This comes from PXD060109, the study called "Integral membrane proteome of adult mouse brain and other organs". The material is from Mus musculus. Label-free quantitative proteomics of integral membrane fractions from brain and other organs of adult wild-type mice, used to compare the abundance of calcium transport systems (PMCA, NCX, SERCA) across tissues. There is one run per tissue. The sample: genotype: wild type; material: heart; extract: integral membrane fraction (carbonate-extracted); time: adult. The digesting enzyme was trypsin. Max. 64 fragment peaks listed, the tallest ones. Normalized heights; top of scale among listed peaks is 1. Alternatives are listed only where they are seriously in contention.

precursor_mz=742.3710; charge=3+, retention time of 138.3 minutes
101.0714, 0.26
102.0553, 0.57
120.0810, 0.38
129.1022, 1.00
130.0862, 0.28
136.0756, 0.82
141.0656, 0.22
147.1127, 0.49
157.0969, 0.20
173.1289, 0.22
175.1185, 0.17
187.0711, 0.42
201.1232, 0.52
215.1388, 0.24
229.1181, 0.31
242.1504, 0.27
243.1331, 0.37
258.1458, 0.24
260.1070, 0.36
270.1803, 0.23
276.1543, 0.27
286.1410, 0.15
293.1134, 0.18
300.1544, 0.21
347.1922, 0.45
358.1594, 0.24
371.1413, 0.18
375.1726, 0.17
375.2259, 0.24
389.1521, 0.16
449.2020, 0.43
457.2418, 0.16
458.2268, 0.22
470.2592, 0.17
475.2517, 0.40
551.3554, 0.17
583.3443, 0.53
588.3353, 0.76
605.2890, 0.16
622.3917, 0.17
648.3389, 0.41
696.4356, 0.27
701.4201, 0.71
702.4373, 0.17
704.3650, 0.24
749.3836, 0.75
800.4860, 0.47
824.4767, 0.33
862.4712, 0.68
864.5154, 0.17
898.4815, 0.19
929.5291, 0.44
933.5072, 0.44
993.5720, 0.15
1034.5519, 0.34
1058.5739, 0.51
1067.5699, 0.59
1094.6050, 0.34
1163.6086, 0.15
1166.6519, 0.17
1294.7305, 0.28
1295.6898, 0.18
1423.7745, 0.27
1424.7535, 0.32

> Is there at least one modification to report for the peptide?
Yes, formylation on K5 and carbamidomethylation on C16.

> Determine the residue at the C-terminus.
Residue: lysine (K).

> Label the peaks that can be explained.
a2 = 129.1022, Imm-Y = 136.0756, y6 = 749.3836, y7 = 862.4712, Imm-E = 102.0553, y1 = 147.1127, y8 = 933.5072, b4 = 449.2020, y5 = 648.3389, y9 = 1034.5519, y1-NH3 = 130.0862, y2 = 276.1543, y2-H2O = 258.1458, y3 = 375.2259, b6 = 704.3650, b2 = 157.0969, int(LTC(+57.02)) = 375.1726, b5 = 605.2890, int(VGE) = 286.1410, y10 = 1163.6086

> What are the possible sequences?
GVYEK(+27.99)VGEATETALTC(+57.02)LVEK
How sure: 0.90

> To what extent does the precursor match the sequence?
From the calculated m/z, 742.3717, an error of -1.0 ppm follows.

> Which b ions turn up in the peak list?
b2, b4, b5 and b6.

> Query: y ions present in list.
y1, y2, y3, y5, y6, y7, y8, y9 and y10.